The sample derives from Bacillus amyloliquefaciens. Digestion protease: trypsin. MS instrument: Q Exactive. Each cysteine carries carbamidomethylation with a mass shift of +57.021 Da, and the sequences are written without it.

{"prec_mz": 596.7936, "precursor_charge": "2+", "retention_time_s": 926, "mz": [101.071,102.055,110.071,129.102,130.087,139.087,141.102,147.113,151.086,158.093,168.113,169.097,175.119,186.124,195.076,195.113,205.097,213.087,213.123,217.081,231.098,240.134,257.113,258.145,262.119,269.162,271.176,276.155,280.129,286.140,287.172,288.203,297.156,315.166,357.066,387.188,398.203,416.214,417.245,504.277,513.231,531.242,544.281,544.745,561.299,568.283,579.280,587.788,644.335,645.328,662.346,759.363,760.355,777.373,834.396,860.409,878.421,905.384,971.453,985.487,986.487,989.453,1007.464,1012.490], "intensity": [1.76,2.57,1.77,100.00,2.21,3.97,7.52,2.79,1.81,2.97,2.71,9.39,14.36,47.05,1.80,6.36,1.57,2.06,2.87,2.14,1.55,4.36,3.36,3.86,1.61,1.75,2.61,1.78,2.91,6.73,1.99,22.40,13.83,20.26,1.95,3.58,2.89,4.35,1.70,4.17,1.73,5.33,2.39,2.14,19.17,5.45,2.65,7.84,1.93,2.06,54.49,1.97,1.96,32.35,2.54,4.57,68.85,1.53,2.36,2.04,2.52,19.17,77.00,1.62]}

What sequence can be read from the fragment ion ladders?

A neutral mass of 1191.573 Da follows from the precursor at m/z 596.7936 with charge 2+.

Series: y; read from: C-terminus; start: water plus a proton (19.018):
y1 175.119: +156.101 = R
y2 288.203: +113.084 = L/I
y3 417.245: +129.042 = E
y4 504.277: +87.032 = S
y5 561.299: +57.022 = G
y6 662.346: +101.047 = T
y7 777.373: +115.027 = D
y8 878.421: +101.048 = T
y9 1007.464: +129.043 = E
Subtracting the last y ion from MH+: 185.12 = perhaps G + K (order unknown)

b series, reading in from the N-terminus, initial value a proton (1.007):
b2 186.124: +185.117 = perhaps G + K (order unknown)
b3 315.166: +129.042 = E
b4 416.214: +101.048 = T
b5 531.242: +115.028 = D
b ion 905.384: +374.142 = a gap of unknown composition
From the end of the b ladder to the whole peptide (MH+, less water): 269.19 = perhaps L/I + R (order unknown)

Sequence with mass gaps: (185.117 Da)ETDTGSELR. Read L as L or I.

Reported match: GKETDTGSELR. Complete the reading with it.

185.117 Da is GK, whose residues add up to 185.116.
Whole peptide: calculated 1191.573 Da, measured 1191.573.

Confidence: almost certain
Fragment matches:
102.055: imm E
158.093: y_1-NH3
168.113: b_2-H2O
169.097: b_2-NH3
175.119: y_1
186.124: b_2
213.087: internal ET-H2O
217.081: internal TD
231.098: internal ET
240.134: internal KE-H2O
258.145: internal KE
271.176: y_2-NH3
287.172: a_3
288.203: y_2
297.156: b_3-H2O
315.166: b_3
387.188: internal GSEL
398.203: b_4-H2O
416.214: b_4
417.245: y_3
504.277: y_4
513.231: b_5-H2O
531.242: b_5
561.299: y_5
568.283: y_10++
587.788: prec-H2O++
644.335: y_6-H2O
662.346: y_6
759.363: y_7-H2O
777.373: y_7
860.409: y_8-H2O
878.421: y_8
905.384: b_9
989.453: y_9-H2O
1007.464: y_9